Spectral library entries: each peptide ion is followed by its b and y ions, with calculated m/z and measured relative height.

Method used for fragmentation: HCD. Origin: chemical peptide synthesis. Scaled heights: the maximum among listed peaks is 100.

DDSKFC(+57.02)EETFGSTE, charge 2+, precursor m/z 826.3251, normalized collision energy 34
148.060 67% y1
231.061 16% b2
249.108 100% y2
318.093 5% b3
336.140 7% y3
446.188 8% b4
506.190 4% b8++
540.230 8% y5
556.714 3% b9++
593.257 23% b5
753.287 14% b6
882.330 12% b7
1011.372 12% b8
1112.420 8% b9

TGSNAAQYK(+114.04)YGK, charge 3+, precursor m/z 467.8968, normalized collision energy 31
147.113 24% y1
159.076 31% b2
204.134 50% y2
246.108 8% b3
360.151 15% b4
367.198 100% y3
386.703 6% y5++
431.188 65% b5
502.226 18% b6
609.336 62% y4
622.307 8% y10++
630.284 10% b7
772.399 98% y5
900.457 40% y6
971.495 25% y7
1042.532 13% y8

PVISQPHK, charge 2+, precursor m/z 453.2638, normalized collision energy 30
147.113 16% y1
197.128 68% b2
284.172 7% y2
310.213 7% b3
355.203 4% y6++
381.224 58% y3
404.737 2% y7++
509.283 2% y4
525.303 3% b5
596.315 38% y5
709.399 100% y6
808.468 35% y7

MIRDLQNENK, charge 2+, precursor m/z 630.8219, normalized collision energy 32
147.113 55% y1
245.132 9% b2
261.156 85% y2
379.205 6% b6++
390.198 9% y3
401.233 15% b3
436.226 11% b7++
500.748 15% b8++
504.241 16% y4
508.760 7% y8++
516.260 29% b4
565.302 7% y9++
629.344 27% b5
632.300 5% y5
745.384 10% y6
757.403 77% b6
860.411 12% y7
871.445 55% b7
1000.488 100% b8
1016.512 6% y8
1114.531 50% b9

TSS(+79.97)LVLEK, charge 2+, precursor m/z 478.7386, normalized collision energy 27
147.113 77% y1
189.087 82% b2
276.155 43% y2
356.085 5% b3
389.239 100% y3
428.215 14% y7++
488.308 82% y4
568.238 11% b5
601.392 42% y5
768.390 96% y6
855.422 35% y7

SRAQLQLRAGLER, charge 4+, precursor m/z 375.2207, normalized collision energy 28
158.092 3% b3++
175.119 21% y1
222.122 5% b4++
244.140 11% b2
278.664 1% b5++
304.162 5% y2
315.178 14% b3
342.693 5% b6++
351.206 8% y6++
399.235 4% b7++
407.748 91% y7++
417.246 1% y3
443.236 65% b4
470.948 3% y12+++
471.778 100% y8++
474.267 6% y4
528.320 36% y9++
541.315 1% b10++
545.304 14% y5
556.320 16% b5
684.379 6% b6
797.463 3% b7